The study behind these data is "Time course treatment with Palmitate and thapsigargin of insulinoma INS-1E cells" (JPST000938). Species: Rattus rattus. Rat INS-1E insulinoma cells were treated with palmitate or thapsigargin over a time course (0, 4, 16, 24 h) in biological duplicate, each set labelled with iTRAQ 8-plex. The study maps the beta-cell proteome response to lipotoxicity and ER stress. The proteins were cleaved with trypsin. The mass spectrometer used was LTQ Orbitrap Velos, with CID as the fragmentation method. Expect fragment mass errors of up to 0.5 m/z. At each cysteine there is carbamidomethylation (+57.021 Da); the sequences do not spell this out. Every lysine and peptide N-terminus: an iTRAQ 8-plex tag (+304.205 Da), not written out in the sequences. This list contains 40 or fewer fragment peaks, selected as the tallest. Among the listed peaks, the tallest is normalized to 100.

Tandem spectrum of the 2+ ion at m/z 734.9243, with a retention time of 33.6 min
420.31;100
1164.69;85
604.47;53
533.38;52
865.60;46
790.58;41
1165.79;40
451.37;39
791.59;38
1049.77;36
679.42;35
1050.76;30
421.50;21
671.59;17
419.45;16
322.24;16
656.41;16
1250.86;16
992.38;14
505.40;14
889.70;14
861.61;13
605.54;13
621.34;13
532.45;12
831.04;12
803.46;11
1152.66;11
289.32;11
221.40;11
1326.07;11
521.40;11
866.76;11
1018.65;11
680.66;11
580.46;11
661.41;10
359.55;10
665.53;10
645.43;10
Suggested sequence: DLAGEVEK (confident)
Modified residues: only the fixed ones | Chemical formula: C50[13C]14H109N15[15N]2O21 | Theoretical neutral mass: 1467.8394 Da | Precursor mass error: -3.7 ppm | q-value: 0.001 | From protein: AP-1 complex subunit gamma (Ap1g1, A0A8I5Y697) | Position in protein: 165-172 | Precursor neutral mass: 1467.834 Da | Order not shown by the fragments: none
Peak identities:
| m/z | ion |
|---|---|
| 420.31 | b1 |
| 604.47 | b3 |
| 533.38 | b2 |
| 865.60 | y5 |
| 790.58 | b5 |
| 451.37 | y1 |
| 1049.77 | y7 |
| 679.42 | y3 |
| 1050.76 | y7 13C |
| 421.50 | b1 13C |
| 505.40 | a2 |
| 889.70 | b6 |
| 861.61 | a6 |
| 605.54 | b3 13C |
| 866.76 | y5 13C |
| 1018.65 | b7 |
| 580.46 | y2 |
| 661.41 | b4 |